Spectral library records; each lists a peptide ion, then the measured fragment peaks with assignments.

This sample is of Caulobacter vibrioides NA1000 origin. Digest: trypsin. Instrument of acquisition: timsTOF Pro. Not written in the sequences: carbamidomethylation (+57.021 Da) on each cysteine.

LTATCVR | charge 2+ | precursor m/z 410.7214
257.157 0.08 = y2-NH3
262.083 0.03 = int. TC
264.080 0.02
270.143 0.02
303.657 0.01 = y5²⁺
308.655 0.02
313.185 0.02
315.111 0.05
357.818 0.02
381.167 0.01
400.187 0.02
417.189 0.09 = y3-NH3
419.195 0.01
434.218 0.11 = y3
435.173 0.02
437.226 0.01
442.227 0.01
501.233 0.02
515.285 0.03
517.254 0.03 = y4-H2O
518.239 0.07 = y4-NH3
519.195 0.01
535.264 0.40 = y4
562.281 0.02
588.289 0.07 = y5-H2O
589.277 0.03 = y5-NH3
606.302 1.00 = y5
606.321 0.01
607.283 0.03
607.338 0.02
633.325 0.02
634.315 0.02
645.298 0.02
663.324 0.07
689.339 0.15 = y6-H2O
690.387 0.01
707.313 0.04
707.349 0.79 = y6
709.336 0.06
717.332 0.11
Chance of being right: 99%

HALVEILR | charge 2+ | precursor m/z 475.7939
202.084 0.03
209.101 0.04 = b2
247.106 0.05
249.111 0.03
265.117 0.12
277.103 0.01
304.179 0.10 = b3-H2O
305.163 0.01
307.163 0.02
322.185 0.23 = b3
328.666 0.02
329.169 0.02
342.197 0.02
384.262 0.02 = y3-NH3
388.188 0.02
401.289 0.01 = y3
433.219 0.02
451.230 0.02
452.238 0.02
473.217 0.04
482.211 0.02
490.243 0.02
491.232 0.05
508.251 0.95
526.326 0.02
530.328 0.04 = y4
550.295 0.06 = b5
629.397 0.16 = y5
639.295 0.09
639.323 0.02
655.322 0.09
656.323 1.00
658.360 0.01
663.380 0.02 = b6
742.481 0.53 = y6
758.454 0.02 = b7-H2O
813.518 0.40 = y7
819.385 0.07
932.570 0.07
950.577 0.48 = parent
Chance of being right: 99%